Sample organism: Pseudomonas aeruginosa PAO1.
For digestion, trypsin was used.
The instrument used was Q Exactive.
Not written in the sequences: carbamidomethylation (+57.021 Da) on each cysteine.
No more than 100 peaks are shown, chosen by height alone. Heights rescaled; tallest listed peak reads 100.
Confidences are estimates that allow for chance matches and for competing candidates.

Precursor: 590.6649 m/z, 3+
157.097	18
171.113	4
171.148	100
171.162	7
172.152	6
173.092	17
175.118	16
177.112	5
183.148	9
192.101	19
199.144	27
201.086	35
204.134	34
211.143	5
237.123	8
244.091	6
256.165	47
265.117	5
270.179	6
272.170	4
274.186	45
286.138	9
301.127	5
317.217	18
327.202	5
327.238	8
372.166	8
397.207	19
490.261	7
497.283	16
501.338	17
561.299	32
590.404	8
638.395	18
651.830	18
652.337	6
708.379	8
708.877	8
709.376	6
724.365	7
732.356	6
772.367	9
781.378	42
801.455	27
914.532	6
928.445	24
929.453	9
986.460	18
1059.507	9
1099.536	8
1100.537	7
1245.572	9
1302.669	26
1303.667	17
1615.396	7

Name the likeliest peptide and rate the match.
VVGVLGDSELYHALLGK [almost certain]

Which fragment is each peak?
157.097  int VG
171.113  int LG
171.148  a2
172.152  a2 isotope
199.144  b2
204.134  y2
256.165  b3
270.179  int GVL
286.138  int LGD
301.127  int YH
317.217  y3
327.202  int GVLG
372.166  int YHA
501.338  y5
638.395  y6
651.830  y12++
652.337  y12++ isotope
708.379  y13++
708.877  y13++ isotope
709.376  y13++ 2nd isotope
801.455  y7
914.532  y8
1302.669  y12
1303.667  y12 isotope

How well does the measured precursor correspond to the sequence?
Against the calculated m/z of 590.6647, the error is +0.3 ppm.